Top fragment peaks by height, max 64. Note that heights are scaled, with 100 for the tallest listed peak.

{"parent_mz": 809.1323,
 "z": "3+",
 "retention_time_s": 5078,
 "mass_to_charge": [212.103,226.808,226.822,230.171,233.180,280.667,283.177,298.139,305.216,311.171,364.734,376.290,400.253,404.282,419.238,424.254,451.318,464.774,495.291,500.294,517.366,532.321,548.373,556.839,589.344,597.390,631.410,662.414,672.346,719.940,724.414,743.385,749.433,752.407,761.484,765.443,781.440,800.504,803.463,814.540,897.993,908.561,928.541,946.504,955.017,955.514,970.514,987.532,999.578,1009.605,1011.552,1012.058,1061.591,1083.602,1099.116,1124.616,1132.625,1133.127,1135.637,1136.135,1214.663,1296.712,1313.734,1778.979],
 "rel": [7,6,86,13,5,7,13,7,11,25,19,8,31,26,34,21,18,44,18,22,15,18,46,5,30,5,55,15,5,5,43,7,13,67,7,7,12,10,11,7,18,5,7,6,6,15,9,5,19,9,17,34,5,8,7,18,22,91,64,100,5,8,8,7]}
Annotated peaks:
280.667: y4++
298.139: int(PAE)
305.216: tag ion
376.290: a1
404.282: b1
517.366: b2
631.410: b3
672.346: y5-NH3
743.385: y6-NH3
749.433: y13++
803.463: precursor-NH3+++
897.993: y16++
928.541: b6
946.504: y17-NH3++
955.017: y17++
970.514: y8-NH3
987.532: y8
999.578: b7
1011.552: y18++
1012.058: y18++ isotope
1214.663: y10
1296.712: y11-NH3
1313.734: y11
Leading candidate: [+304.2071]-VINPAEAIVNLNLAEQTRR
Probability: 0.99
Modifications: a TMTpro tag on the N-terminus
Theoretical neutral mass: 2424.3773 Da
Bonds covered: 9 of 18
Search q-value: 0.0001
Protein: RNA polymerase sigma factor SigA (rpoD, Q6MR57)
Location: 524-542
Taxon: Bdellovibrio bacteriovorus
Observed mass: 2424.375 Da

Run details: Source organism: Bdellovibrio bacteriovorus HD100. Enzyme: trypsin. Instrument used: Orbitrap Fusion Lumos.